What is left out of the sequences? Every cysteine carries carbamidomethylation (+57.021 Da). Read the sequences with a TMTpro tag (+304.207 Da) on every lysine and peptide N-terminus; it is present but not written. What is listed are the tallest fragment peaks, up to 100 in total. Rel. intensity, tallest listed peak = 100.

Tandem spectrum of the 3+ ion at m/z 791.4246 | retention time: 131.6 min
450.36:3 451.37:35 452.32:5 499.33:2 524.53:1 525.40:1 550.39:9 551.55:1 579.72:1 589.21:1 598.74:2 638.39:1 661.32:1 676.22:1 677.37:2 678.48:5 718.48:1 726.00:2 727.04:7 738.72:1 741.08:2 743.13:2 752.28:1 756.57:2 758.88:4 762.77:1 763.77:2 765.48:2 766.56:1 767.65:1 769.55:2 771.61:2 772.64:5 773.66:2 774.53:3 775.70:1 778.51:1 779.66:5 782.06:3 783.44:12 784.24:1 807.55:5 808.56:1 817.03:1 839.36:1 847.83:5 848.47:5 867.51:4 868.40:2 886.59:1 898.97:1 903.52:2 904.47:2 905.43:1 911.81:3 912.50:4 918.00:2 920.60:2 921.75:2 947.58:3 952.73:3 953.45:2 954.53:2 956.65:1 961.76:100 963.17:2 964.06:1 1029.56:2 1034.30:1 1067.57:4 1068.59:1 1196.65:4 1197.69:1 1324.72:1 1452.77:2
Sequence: M(+15.99)ADSAASLEQQLEQVK [near certain, 99%]
Calculated mass: 2371.2550 Da; Precursor error: -1.3 ppm; Intensity explained: 63%; Source protein: Golgin subfamily A member 3 (GOLGA3, Q08378); Location: 687-702; Protein's organism: Homo sapiens
Assignments: 451.37 [y1], 550.39 [y2], 551.55 [y2 13C], 678.48 [y3], 727.04 [b11++], 774.53 [b12-H2O++], 783.44 [b12++], 807.55 [y4], 808.56 [y4 13C], 867.51 [b6], 868.40 [b6 13C], 954.53 [b7], 961.76 [b15++], 1067.57 [b8], 1068.59 [b8 13C], 1196.65 [b9], 1197.69 [b9 13C]

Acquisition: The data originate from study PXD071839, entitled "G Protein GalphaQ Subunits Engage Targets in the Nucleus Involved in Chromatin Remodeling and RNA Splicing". Sample: Homo sapiens. The sample: strain: HEK293A; material: cells; extract: streptavidin pulldown of biotinylated proteins; multiplexed conditions: Galphaq(Q209L)-TurboID, Galphaq(wild type)-TurboID, TurboID-CaaX control. Proteolysis: trypsin. Tandem mass spectra were obtained on Orbitrap Fusion by means of CID fragmentation. Expect fragment mass errors of up to 0.5 m/z.